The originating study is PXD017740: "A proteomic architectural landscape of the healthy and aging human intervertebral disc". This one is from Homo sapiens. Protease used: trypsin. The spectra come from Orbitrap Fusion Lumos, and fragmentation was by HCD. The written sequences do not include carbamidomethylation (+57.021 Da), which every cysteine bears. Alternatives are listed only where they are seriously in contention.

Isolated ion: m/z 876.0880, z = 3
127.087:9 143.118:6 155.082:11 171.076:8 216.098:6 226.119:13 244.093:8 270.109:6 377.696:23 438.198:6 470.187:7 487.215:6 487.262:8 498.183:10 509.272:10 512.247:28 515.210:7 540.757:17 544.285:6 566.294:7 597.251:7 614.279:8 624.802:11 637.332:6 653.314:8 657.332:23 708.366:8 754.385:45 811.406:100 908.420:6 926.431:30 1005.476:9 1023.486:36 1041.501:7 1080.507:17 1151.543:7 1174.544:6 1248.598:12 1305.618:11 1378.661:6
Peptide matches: no peptide assigned